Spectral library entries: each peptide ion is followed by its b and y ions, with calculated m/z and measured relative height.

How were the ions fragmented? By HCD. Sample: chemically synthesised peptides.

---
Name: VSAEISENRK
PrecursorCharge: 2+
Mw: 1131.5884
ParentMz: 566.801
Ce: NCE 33
masses: [147.113, 187.108, 258.145, 373.711, 387.187, 417.257, 438.233, 473.751, 517.267, 546.299, 633.331, 746.416, 875.458, 946.495, 1033.527]
heights: [0.140, 0.310, 0.080, 0.110, 0.220, 0.120, 0.120, 0.420, 0.560, 0.150, 1.000, 0.770, 0.380, 0.780, 0.340]
ann: ["y1", "b2", "b3", "y6 2+", "b4", "y3", "y7 2+", "y8 2+", "y9 2+", "y4", "y5", "y6", "y7", "y8", "y9"]

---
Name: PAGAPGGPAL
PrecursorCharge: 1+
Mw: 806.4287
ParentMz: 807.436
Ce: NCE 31
masses: [226.119, 297.156, 300.192, 357.213, 394.208, 451.230, 508.251, 511.287, 582.325, 676.341]
heights: [0.100, 0.070, 0.120, 0.060, 0.050, 0.050, 0.110, 1.000, 0.070, 0.060]
ann: ["b3", "b4", "y3", "y4", "b5", "b6", "b7", "y6", "y7", "b9"]

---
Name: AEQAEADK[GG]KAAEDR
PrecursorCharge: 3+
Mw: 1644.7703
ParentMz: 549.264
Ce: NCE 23
masses: [175.119, 201.087, 290.146, 329.146, 400.183, 466.251, 490.226, 523.765, 529.225, 543.265, 559.283, 561.263, 578.783, 614.302, 623.805, 659.323, 678.823, 723.353, 736.337, 787.874]
heights: [0.020, 0.610, 0.030, 0.180, 0.090, 0.240, 0.020, 0.050, 0.050, 0.360, 0.310, 0.070, 0.030, 0.040, 0.290, 0.780, 0.060, 1.000, 0.040, 0.060]
ann: ["y1", "b2", "y2", "b3", "b4", "y7 2+", "y4", "y8 2+", "b5", "b9 2+", "y9 2+", "y5", "b10 2+", "b11 2+", "y10 2+", "y11 2+", "b12 2+", "y12 2+", "b13 2+", "y13 2+"]

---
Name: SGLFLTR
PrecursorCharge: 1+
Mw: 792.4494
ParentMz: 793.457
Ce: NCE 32
masses: [175.119, 258.145, 276.167, 389.251, 405.213, 518.297, 536.319, 619.345]
heights: [0.890, 1.000, 0.160, 0.140, 0.810, 0.230, 0.070, 0.080]
ann: ["y1", "b3", "y2", "y3", "b4", "b5", "y4", "b6"]

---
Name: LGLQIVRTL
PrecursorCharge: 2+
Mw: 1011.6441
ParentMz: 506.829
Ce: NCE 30
masses: [132.102, 171.113, 233.150, 284.197, 365.235, 389.251, 390.758, 412.255, 421.777, 441.282, 488.319, 525.340, 601.403, 729.462, 780.509, 842.546, 881.557, 899.567]
heights: [0.030, 0.190, 0.040, 0.170, 0.060, 0.300, 0.030, 0.220, 0.080, 0.030, 0.690, 0.060, 1.000, 0.830, 0.040, 0.120, 0.010, 0.490]
ann: ["y1", "b2", "y2", "b3", "y6 2+", "y3", "b7 2+", "b4", "y7 2+", "b8 2+", "y4", "b5", "y5", "y6", "b7", "y7", "b8", "y8"]